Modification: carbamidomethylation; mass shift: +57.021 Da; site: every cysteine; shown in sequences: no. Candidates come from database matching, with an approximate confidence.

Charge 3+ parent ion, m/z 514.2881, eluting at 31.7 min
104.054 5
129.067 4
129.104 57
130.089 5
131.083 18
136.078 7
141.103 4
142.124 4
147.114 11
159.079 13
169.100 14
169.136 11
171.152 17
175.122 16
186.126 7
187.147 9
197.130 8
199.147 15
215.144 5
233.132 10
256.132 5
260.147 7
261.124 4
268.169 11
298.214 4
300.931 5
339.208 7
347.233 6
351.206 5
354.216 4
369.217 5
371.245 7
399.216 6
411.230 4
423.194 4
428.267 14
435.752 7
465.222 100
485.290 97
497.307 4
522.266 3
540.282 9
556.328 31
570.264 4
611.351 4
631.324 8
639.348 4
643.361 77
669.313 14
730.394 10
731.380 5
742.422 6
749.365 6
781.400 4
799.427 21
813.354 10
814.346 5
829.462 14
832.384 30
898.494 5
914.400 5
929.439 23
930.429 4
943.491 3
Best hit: MKPAVAGSGVSAGGPVR
Confidence: confident, 98%
PTMs: none
Theoretical neutral mass: 1539.8191 Da
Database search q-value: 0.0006
Peptide ends: one end was not made by the enzyme
Ion assignments:
175.122  y1
371.245  y3
186.126  y3²⁺
428.267  y4
485.290  y5
556.328  y6
643.361  y7
260.147  b2
799.427  b9
898.494  b10
354.216  y3-NH3
268.169  int PAV
339.208  int PAVA
104.054  M immonium

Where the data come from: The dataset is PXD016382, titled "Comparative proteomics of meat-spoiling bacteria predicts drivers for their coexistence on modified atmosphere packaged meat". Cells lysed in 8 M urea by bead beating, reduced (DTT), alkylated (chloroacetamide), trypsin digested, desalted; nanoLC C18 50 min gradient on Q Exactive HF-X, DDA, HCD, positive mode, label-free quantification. Recorded for this sample: material: bacterial cells; medium: meat simulation medium; time: exponential growth phase. Peptides were generated by digestion with trypsin. MS/MS on Q Exactive HF-X, fragmentation by HCD.